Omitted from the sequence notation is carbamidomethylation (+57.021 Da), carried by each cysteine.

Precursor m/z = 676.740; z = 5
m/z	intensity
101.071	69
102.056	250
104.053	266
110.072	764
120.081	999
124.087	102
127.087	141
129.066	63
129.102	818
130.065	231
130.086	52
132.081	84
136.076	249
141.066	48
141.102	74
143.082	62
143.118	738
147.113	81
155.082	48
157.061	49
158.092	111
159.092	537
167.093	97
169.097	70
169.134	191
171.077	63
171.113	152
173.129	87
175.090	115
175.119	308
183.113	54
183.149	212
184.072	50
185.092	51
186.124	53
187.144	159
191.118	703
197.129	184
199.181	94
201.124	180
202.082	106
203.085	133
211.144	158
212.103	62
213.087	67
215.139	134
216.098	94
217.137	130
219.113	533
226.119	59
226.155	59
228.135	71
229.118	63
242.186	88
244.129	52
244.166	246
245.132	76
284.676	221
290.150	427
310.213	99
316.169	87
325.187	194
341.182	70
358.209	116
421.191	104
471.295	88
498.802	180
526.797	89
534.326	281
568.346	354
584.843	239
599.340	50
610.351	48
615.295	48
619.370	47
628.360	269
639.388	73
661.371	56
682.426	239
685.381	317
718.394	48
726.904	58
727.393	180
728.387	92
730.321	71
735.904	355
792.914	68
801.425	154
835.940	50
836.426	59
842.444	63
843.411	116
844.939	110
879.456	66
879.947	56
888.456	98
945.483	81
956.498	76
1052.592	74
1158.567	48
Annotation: 175.119 y1, 682.426 y6, 498.802 y9 2+, 584.843 y11 2+, 628.360 y12 2+, 685.381 y13 2+, 735.904 y14 2+, 801.425 y15 2+, 844.939 y16 2+, 888.456 y17 2+, 945.483 y18 2+, 219.113 b2, 290.150 b3, 421.191 b4, 158.092 y1-NH3, 186.124 y3-H2O 2+, 471.295 y4-NH3, 568.346 y5-NH3, 284.676 y5-NH3 2+, 726.904 y14-H2O 2+, 727.393 y14-NH3 2+, 792.914 y15-NH3 2+, 835.940 y16-H2O 2+, 836.426 y16-NH3 2+, 879.456 y17-H2O 2+, 879.947 y17-NH3 2+, 191.118 a2, 143.082 AA internal, 169.134 PV-CO internal, 173.129 VT-CO internal, 175.090 AM-CO internal, 183.113 VT-H2O internal, 184.072 NS-H2O internal, 187.144 TL-CO internal, 197.129 PV internal, 201.124 VT internal, 202.082 NS internal, 203.085 AM internal, 215.139 TL internal, 216.098 TN internal, 217.137 MI-CO internal, 228.135 IN internal, 229.118 ID internal, 242.186 KL internal, 244.129 DK internal, 245.132 MI internal, 316.169 AMI internal, 102.056 Imm-E, 104.053 Imm-M, 120.081 Imm-F
Interpretation: AFAMIIDKLEEDINSSMTNSTAASRPPVTLR selected as M+1 (possible, 50%) / AFAMIIDKLEEDIN[+0.9840]SSMTNSTAASRPPVTLR (possible, 40%)
Either deamidation, or the instrument picked a heavier isotope.
Source protein: Poly(rC)-binding protein 1 (PCBP1, Q15365) | Residues: 71-101 | Measured neutral mass: 3378.664 Da (M+1 peak)

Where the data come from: Organism(s): Homo sapiens. Conditions of this sample: material: peripheral blood mononuclear cells; treatment: untreated control; extract: nuclear proteins; method: Q Exactive LC-MS/MS. Proteins were cut into peptides with trypsin. The method of fragmentation was HCD.